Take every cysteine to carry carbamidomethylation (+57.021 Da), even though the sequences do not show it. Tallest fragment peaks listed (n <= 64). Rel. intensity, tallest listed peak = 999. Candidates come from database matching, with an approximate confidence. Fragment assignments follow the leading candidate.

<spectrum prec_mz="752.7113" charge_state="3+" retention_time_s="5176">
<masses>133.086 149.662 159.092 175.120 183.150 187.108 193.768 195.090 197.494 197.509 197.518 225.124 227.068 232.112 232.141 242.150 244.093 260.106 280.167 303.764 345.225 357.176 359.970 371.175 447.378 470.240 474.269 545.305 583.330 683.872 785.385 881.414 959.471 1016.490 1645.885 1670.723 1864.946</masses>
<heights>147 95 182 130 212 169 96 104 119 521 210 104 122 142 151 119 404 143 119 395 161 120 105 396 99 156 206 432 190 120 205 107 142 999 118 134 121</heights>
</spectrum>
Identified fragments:
y1 +R 175.120
y2 +G 232.141
y3 +L 345.225
y4 +E 474.269
y5 +A 545.305
y9 959.471
y10 +G 1016.490
b7 785.385
LQD internal 357.176
PLC internal 371.175
PLCV internal 470.240
PLCVL internal 583.330
imm(W) 159.092
Proposed peptides:
1) SDPLCVLLQDVGGGNWAELGR	90%
PTMs: only the fixed ones | Mass error: +5.1 ppm | Bond coverage: 8 of 20 | Species: Equus caballus | Residues whose order the peaks leave open: S1-L7, L8-V11, G13-W16

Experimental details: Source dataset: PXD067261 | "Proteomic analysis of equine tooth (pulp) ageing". Sample species: Equus caballus. Conditions of this sample: material: dental pulp of cheek tooth; extract: guanidine hydrochloride extract. The proteins were cleaved with trypsin. Acquired on Q Exactive HF.